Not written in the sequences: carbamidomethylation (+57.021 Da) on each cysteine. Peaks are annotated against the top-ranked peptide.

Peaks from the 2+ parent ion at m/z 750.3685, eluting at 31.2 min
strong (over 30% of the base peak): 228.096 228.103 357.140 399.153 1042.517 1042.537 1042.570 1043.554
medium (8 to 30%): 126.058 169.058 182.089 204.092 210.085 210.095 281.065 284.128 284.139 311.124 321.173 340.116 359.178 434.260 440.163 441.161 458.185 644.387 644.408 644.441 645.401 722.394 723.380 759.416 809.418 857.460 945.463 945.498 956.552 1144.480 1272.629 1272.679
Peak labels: y(3) +SSK = 321.173 | y(4) +L = 434.260 | y(6) +PL = 644.408 | y(7) +D = 759.416 | y(9) +GE = 945.498 | y(10) +P = 1042.537 | y(12) +ET = 1272.629 | b(2) +(+42.01)-GQ = 228.096 | b(3) +E = 357.140 | b(4) +T = 458.185 | b(2)-H2O = 210.085 | b(3)-NH3 = 340.116 | b(4)-NH3 = 441.161 | internal-PGE = 284.128 | internal-PGED = 399.153 | y(10) iso1 = 1043.554
Matches:
1. (+42.01)-GQETPGEDPLLSSK [80%]

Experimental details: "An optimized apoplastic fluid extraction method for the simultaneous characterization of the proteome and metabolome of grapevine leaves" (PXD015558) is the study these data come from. Biological source: Vitis vinifera. Sample conditions: material: leaf apoplastic fluid; extract: apoplastic proteins, methanol/ammonium acetate precipitated, in-gel trypsin digest. Digestion of the proteins employed trypsin. Note that the instrument was TripleTOF 6600.